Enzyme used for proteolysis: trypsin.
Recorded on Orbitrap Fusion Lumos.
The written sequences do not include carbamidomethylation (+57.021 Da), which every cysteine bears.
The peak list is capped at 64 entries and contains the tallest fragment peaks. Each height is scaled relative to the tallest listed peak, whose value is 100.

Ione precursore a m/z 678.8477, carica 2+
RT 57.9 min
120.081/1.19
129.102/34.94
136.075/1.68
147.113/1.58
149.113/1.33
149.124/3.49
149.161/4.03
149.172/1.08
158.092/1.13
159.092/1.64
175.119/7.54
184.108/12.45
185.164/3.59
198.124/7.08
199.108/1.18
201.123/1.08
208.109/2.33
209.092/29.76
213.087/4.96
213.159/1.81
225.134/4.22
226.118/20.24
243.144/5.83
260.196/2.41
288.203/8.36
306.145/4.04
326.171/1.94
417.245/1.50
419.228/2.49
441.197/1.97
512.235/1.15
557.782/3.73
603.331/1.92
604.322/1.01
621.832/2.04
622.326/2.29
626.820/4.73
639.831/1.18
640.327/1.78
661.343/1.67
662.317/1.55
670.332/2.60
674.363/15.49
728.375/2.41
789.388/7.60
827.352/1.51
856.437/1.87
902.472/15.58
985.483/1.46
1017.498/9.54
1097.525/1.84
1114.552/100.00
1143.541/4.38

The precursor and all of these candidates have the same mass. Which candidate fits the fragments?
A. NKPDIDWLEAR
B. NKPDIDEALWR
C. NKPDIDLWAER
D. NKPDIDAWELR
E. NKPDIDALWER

Answer: D
Series b and y, matched ions: 9 for A, 9 for B, 9 for C, 12 for D and 10 for E.

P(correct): 0.99
Ions assigned: y1-NH3 (158.092), imm(W) (159.092), y1 (175.119), internal-PD (213.087), b2-H2O (225.134), b2-NH3 (226.118), b2 (243.144), y2 (288.203), internal-PDI (326.171), y3 (417.245), internal-PDID (441.197), internal-PDIDA (512.235), y9++ (557.782), y4 (603.331), y10++ (621.832), precursor-NH3++ (670.332), y5 (674.363), y6 (789.388), y7 (902.472), y8 (1017.498), y9-NH3 (1097.525), y9 (1114.552)